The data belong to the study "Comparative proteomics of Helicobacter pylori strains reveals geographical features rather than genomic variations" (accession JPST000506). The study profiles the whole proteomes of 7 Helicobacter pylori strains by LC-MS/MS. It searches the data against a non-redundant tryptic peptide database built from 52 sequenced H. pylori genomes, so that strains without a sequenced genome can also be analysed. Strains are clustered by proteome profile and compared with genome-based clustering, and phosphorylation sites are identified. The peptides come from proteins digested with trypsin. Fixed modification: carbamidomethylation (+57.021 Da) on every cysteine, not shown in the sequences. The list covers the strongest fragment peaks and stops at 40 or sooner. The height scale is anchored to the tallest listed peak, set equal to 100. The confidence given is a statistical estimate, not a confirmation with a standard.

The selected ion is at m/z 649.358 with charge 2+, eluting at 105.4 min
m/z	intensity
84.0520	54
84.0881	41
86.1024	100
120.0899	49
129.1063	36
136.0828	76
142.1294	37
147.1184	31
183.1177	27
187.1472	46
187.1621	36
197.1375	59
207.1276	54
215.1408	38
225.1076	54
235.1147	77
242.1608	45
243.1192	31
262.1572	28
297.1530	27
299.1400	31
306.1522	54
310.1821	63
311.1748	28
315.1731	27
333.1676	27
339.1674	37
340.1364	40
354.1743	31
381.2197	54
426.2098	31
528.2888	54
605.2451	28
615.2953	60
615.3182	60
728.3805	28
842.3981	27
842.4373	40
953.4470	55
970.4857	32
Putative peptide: ITLQNISFAYK, 99%
Formula: C61H96N14O17
Calculated monoisotopic mass: 1296.7078 Da
Intensity explained: 40%
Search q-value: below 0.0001
Measured neutral mass: 1296.701 Da
Stretches of unproven order: I1-T2
Identified fragments:
147.1184  y1
310.1821  y2
381.2197  y3
528.2888  y4
615.3182  y5
728.3805  y6
842.4373  y7
970.4857  y8
215.1408  b2
129.1063  y1-H2O
953.4470  y8-NH3
197.1375  b2-H2O
187.1472  a2
297.1530  internal NIS-H2O
306.1522  internal SFA
315.1731  internal NIS